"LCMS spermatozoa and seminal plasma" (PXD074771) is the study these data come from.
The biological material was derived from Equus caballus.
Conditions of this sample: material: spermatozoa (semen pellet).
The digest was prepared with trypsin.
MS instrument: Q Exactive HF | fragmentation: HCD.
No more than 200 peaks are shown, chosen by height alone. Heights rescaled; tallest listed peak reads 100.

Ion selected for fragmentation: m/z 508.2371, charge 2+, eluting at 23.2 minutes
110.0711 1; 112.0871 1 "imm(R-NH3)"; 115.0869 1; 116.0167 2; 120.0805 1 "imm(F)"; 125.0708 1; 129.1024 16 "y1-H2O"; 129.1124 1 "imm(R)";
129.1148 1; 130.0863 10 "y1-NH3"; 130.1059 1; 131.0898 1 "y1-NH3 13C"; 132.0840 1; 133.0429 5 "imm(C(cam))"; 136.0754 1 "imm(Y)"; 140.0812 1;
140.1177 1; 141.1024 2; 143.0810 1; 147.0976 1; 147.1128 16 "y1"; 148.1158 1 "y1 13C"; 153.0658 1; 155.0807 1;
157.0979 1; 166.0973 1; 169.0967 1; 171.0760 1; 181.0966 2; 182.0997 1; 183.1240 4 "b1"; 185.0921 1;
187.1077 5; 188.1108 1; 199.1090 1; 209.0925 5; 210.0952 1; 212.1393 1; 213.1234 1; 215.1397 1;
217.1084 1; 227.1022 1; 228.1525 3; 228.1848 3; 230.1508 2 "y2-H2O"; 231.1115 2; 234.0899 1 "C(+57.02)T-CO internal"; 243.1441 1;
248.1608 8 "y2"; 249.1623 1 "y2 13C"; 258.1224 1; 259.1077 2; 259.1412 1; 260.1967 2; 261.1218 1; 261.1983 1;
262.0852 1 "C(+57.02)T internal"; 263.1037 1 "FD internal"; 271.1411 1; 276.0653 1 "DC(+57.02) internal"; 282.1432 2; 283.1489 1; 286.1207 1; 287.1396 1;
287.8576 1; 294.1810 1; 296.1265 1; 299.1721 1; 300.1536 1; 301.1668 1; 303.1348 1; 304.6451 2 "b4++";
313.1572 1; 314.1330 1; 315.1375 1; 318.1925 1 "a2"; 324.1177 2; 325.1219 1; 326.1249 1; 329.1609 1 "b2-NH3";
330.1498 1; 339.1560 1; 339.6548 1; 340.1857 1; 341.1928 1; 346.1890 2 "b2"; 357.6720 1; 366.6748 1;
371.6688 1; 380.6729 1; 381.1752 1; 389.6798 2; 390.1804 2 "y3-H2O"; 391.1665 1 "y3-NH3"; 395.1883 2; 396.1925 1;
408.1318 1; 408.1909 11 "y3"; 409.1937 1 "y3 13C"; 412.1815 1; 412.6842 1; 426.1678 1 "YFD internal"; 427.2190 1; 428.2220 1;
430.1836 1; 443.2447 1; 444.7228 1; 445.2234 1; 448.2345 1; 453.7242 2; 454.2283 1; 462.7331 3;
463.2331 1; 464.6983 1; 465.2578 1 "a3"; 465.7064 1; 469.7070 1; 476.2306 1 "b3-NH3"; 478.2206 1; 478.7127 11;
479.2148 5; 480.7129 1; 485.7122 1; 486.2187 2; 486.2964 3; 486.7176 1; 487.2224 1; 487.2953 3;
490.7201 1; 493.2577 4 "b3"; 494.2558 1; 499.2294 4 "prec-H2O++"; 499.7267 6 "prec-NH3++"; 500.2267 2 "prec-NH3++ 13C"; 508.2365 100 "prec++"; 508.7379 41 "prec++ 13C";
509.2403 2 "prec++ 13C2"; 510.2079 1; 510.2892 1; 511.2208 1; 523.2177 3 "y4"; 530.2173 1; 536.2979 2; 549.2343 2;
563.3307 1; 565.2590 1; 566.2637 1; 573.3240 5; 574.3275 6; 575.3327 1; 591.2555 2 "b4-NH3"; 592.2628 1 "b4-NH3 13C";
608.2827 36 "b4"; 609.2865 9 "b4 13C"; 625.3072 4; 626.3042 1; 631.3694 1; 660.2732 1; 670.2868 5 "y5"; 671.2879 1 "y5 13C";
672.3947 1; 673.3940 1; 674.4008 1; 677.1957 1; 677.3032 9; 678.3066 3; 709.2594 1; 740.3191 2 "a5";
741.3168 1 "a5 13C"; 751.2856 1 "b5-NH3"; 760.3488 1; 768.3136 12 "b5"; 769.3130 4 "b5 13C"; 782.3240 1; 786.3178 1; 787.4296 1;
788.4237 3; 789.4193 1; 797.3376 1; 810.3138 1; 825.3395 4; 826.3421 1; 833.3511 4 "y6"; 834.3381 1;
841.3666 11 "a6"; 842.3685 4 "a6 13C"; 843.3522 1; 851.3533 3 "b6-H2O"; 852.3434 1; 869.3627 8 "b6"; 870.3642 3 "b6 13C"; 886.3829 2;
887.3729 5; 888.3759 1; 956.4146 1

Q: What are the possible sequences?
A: (+26.02)-RYFDC(+57.02)TK (90%)

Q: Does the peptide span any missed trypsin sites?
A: 1, located after R1.

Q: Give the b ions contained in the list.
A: b1, b2, b3, b4, b5 and b6.